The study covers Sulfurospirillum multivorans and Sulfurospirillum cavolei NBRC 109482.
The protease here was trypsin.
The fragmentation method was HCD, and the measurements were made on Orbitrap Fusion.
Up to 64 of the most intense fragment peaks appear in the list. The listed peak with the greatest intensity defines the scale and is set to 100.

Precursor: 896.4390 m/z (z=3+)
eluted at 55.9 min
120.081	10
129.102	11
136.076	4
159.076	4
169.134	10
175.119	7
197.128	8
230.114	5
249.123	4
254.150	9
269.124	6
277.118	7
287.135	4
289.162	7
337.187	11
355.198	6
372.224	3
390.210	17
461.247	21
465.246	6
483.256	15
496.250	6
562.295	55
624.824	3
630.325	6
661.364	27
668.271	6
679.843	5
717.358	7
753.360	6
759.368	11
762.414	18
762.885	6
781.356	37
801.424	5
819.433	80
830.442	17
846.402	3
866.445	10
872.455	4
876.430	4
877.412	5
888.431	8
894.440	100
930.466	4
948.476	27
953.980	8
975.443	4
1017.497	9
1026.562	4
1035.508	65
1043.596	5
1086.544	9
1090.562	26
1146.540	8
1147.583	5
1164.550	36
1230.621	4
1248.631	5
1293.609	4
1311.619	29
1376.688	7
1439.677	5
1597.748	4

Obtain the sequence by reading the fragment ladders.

The uncharged mass of the precursor at m/z 896.4390 (3+) is 2686.295 Da.

For the y series, read from the C-terminus and start from water plus a proton (19.018):
y1 175.119: +156.101 = R
y2 289.162: +114.043 = N
y3 390.210: +101.048 = T
y4 461.247: +71.037 = A
y5 562.295: +101.048 = T
y6 661.364: +99.069 = V
y7 762.414: +101.050 = T
y8 819.433: +57.019 = G
y9 948.476: +129.043 = E
y10 1035.508: +87.032 = S
y11 1164.550: +129.042 = E
y12 1311.619: +147.069 = F
y13 1439.677: +128.058 = Q
y15 1597.748: +158.071 = possibly A + S, or G + T (order not shown)
Step from the final y ion to the whole peptide (MH+): 1089.55 = residues not identified by this step

b ladder, read from the N-terminal end, beginning with a proton (1.007):
b? 668.271: +667.264 = residues not identified by this step
b? 781.356: +113.085 = L/I
b? 894.440: +113.084 = L/I
b? 1090.562: +196.122 = possibly P + V (order not shown)
b? 1147.583: +57.021 = G
b? 1248.631: +101.048 = T
b? 1376.688: +128.057 = Q

Reading, N- to C-terminus: [gap 667.264]LL[gap 196.122]GTQFESEGTVTATNR (unresolved stretches are given as masses). Read L as L or I.

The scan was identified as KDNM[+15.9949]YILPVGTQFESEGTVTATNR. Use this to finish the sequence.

KDNM[+15.9949]Y weighs 667.264, for the gap of 667.264.
PV weighs 196.121, for the gap of 196.122.
Its calculated mass is 2686.291 Da, and the precursor gives 2686.295.

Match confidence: 99%
Labelled peaks: 175.12 y1, 289.16 y2, 390.21 y3, 461.25 y4, 562.30 y5, 661.36 y6, 762.41 y7, 819.43 y8, 948.48 y9, 1035.51 y10, 1164.55 y11, 1311.62 y12, 1439.68 y13, 1597.75 y15, 953.98 y18^2, 668.27 b5, 781.36 b6, 894.44 b7, 496.25 b8^2, 1090.56 b9, 1147.58 b10, 1248.63 b11, 624.82 b11^2, 1376.69 b12, 801.42 y8-H2O, 930.47 y9-H2O, 1017.50 y10-H2O, 1146.54 y11-H2O, 1293.61 y12-H2O, 888.43 y17-H2O^2, 717.36 b6-CH4SO, 830.44 b7-CH4SO, 876.43 b7-H2O, 877.41 b7-NH3, 1026.56 b9-CH4SO, 1230.62 b11-H2O, 679.84 b12-H2O^2, 753.36 a6, 866.45 a7, 159.08 internal-GT, 169.13 internal-PV-CO, 197.13 internal-PV, 230.11 internal-TQ, 249.12 internal-FE-CO, 254.15 internal-PVG, 269.12 internal-GTQ-H2O, 277.12 internal-FE, 287.14 internal-GTQ, 355.20 internal-PVGT, 483.26 internal-PVGTQ, 630.33 internal-PVGTQF, 120.08 immonium F, 136.08 immonium Y